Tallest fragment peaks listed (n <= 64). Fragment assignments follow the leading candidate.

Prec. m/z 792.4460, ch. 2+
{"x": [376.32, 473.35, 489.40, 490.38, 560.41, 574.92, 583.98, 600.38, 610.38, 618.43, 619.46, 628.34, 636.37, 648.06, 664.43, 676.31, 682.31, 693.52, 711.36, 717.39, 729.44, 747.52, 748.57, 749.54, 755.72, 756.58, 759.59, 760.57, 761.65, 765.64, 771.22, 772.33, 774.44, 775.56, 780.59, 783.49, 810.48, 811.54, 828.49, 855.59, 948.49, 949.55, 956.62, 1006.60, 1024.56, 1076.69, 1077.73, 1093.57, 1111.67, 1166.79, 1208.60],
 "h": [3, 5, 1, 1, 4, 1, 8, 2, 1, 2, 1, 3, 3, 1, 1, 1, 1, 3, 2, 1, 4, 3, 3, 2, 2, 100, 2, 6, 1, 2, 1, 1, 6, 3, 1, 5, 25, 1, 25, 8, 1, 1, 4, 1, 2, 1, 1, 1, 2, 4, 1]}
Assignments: 376.32 y1 | 473.35 y2 | 560.41 y3 | 756.58 y5 | 855.59 y6 | 956.62 y7 | 1166.79 y9 | 583.98 y9²⁺ | 628.34 b6 | 729.44 b7 | 828.49 b8 | 711.36 b7-H2O | 810.48 b8-H2O | 783.49 prec-H2O²⁺ | 811.54 b8-H2O 13C
Candidate sequences:
1. SSDQPLTVPVSPK[TMT6plex], 99%
Mods: a TMT 6/10/11-plex tag on K13
Error: +0.3 ppm
Bonds covered: 7 of 12
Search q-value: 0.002
Residues the ladder does not order: S1-Q4, P5-L6, P9-V10

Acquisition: Derived from Homo sapiens. Experimental condition: run type: fraction series; strain: Jurkat; material: cells; health: T-cell acute lymphoblastic leukemia cell line; time: 4 hours; tmt channels: vehicle (DMSO) x3, ALV1 1 µM, ALV2 1 µM; fraction: 23. Protease: trypsin. Spectra from Orbitrap Fusion Lumos, fragmentation method CID. Fragment masses are of low resolution, good to about 0.5 m/z.